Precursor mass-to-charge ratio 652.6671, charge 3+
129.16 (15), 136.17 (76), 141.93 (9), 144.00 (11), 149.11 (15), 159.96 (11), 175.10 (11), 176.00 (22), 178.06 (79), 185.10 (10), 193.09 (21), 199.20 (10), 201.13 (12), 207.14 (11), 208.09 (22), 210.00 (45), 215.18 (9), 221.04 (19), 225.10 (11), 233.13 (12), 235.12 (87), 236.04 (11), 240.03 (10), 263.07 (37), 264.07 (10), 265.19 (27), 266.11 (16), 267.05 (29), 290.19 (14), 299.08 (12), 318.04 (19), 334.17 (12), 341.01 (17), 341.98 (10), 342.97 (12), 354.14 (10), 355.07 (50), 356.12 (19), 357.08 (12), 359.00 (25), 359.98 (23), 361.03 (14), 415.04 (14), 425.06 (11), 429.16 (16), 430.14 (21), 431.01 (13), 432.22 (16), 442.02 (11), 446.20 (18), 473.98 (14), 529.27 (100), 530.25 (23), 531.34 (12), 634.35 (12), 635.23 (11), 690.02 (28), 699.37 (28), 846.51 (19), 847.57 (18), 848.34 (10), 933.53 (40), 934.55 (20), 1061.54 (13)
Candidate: VYAE[+57.0215]DPYKSFGLPSIGR
Confidence: 35%
Lower-ranked matches: VYAED[+57.0215]PYKSFGLPSIGR, 35%
Fragment annotation (best match): 529.27 y_5, 235.12 a_2, 136.17 Y immonium, 933.53 y_9, 263.07 b_2, 699.37 y_7, 265.19 y_5²⁺, 530.25 y_5 isotope, 934.55 y_9 isotope, 846.51 y_8, 432.22 y_4, 1061.54 y_10, 334.17 b_3, 175.10 y_1

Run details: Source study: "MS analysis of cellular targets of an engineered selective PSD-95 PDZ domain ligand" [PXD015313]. Origin (species): Rattus norvegicus. Experimental condition: strain: Sprague-Dawley; material: brain lysate pull-down; extract: streptavidin pull-down, in-gel tryptic digest. Digestion: trypsin. Acquired on Orbitrap Fusion Lumos with HCD. MS2 resolution: low (0.5 m/z tolerance).